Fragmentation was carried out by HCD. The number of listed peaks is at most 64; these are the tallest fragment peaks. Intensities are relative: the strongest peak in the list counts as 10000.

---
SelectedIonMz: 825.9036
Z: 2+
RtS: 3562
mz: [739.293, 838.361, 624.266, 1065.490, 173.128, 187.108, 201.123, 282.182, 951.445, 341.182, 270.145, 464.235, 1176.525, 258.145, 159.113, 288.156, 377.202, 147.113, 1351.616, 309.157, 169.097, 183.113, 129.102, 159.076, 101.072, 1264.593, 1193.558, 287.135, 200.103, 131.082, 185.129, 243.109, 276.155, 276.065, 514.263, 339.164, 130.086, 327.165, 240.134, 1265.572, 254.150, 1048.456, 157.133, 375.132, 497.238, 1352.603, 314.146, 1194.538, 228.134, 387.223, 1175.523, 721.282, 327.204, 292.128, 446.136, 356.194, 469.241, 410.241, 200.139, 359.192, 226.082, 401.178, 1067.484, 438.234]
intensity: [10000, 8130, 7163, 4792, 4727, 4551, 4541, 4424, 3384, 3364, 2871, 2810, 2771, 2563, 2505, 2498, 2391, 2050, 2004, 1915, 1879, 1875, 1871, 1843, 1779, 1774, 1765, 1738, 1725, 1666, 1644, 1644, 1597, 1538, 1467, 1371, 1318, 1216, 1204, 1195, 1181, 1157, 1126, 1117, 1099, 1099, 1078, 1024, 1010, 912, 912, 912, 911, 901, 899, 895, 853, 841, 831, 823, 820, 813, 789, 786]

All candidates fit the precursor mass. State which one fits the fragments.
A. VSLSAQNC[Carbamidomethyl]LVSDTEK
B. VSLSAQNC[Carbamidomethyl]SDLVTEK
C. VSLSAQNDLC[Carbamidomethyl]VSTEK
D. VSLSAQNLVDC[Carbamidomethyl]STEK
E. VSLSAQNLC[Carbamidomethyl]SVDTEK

Answer D: VSLSAQNLVDC[Carbamidomethyl]STEK. Per candidate, the matched b and y ions number 10 for A, 11 for B, 11 for C, 14 for D and 11 for E.

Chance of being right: 0.99
Peak assignments: 101.072 is imm. Q, 129.102 is y1-H2O, 130.086 is y1-NH3, 131.082 is internal-SA-CO, 147.113 is y1, 159.076 is internal-SA, 159.113 is a2, 169.097 is b2-H2O, 173.128 is internal-SL-CO, 183.113 is internal-SL-H2O, 187.108 is b2, 200.103 is internal-AQ, 200.139 is internal-NL-CO, 201.123 is internal-SL, 228.134 is internal-NL, 243.109 is internal-QN, 258.145 is y2-H2O, 270.145 is internal-SLS-H2O, 276.065 is internal-DC[Carbamidomethyl], 276.155 is y2, 282.182 is b3-H2O, 287.135 is internal-SAQ, 288.156 is internal-SLS, 314.146 is internal-AQN, 327.204 is internal-NLV, 356.194 is internal-QNL, 359.192 is y3-H2O, 375.132 is internal-VDC[Carbamidomethyl], 377.202 is y3, 387.223 is b4, 401.178 is internal-SAQN, 464.235 is y4, 624.266 is y5, 721.282 is y6-H2O, 739.293 is y6, 838.361 is y7, 951.445 is y8, 1048.456 is y9-NH3, 1065.490 is y9, 1176.525 is y10-NH3, 1193.558 is y10, 1264.593 is y11, 1351.616 is y12